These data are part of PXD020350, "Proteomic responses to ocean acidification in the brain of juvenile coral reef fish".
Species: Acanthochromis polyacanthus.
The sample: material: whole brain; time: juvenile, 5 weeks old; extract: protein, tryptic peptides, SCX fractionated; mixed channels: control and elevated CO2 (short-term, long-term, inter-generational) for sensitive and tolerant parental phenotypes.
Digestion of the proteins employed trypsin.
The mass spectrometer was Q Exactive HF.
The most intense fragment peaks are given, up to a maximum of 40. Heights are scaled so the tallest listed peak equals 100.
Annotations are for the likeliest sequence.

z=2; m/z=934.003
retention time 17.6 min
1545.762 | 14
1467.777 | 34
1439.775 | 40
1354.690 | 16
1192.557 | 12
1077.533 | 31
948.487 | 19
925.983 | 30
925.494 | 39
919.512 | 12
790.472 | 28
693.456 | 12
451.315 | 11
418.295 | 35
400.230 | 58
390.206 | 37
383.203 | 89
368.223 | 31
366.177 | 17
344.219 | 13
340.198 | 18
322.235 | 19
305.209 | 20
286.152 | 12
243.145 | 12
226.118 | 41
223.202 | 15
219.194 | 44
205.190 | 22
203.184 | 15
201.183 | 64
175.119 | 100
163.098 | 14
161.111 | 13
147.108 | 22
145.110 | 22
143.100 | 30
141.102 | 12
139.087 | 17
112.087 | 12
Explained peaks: {"112.09": "immonium R-NH3", "175.12": "y1", "226.12": "int PQ", "286.15": "y2-NH3", "383.20": "y3-NH3", "400.23": "y3", "418.30": "b1", "790.47": "b4", "919.51": "b5", "925.49": "precursor-NH3++", "948.49": "y8", "1077.53": "y9", "1192.56": "y10", "1354.69": "b9", "1439.78": "a10", "1467.78": "b10"}
Rank 1: (+304.21)-LTRDETNYGIPQR (secure, 99%)
Modifications: an iTRAQ 8-plex tag on the N-terminus; Theoretical neutral mass: 1865.9902 Da; Intensity explained: 53%; Source protein: Small ribosomal subunit protein RACK1 (A0A3Q1ETR9); Protein positions: 45-57; Taxon: Acanthochromis polyacanthus; Neutral mass: 1865.991 Da